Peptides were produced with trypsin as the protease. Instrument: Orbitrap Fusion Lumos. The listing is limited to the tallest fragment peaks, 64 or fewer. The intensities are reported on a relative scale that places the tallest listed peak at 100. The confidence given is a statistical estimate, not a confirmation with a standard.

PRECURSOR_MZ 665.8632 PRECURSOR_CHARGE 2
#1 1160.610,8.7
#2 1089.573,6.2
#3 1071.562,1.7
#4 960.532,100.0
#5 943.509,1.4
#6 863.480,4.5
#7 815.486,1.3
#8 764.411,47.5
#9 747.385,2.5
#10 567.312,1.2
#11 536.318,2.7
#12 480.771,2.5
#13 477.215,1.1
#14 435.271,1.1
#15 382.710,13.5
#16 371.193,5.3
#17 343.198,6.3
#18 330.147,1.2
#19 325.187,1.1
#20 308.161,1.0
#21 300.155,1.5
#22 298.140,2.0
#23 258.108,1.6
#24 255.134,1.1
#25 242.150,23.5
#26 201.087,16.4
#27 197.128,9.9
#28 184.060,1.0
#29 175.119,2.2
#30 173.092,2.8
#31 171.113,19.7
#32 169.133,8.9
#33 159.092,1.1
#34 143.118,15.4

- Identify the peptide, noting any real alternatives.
  GIAEPVPMTFIR
Confidence in the match: 0.99

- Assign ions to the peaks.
  143.118 -> a2; 169.133 -> int. PV-28; 171.113 -> b2; 173.092 -> int. AE-28; 175.119 -> y1; 197.128 -> int. PV; 201.087 -> int. AE; 242.150 -> b3; 298.140 -> int. AEP; 330.147 -> int. PMT; 343.198 -> a4; 371.193 -> b4; 382.710 -> y6(2+); 435.271 -> y3; 477.215 -> int. PMTF; 480.771 -> y8(2+); 536.318 -> y4; 567.312 -> b6; 747.385 -> y6-17; 764.411 -> y6; 863.480 -> y7; 943.509 -> y8-17; 960.532 -> y8; 1071.562 -> y9-18; 1089.573 -> y9; 1160.610 -> y10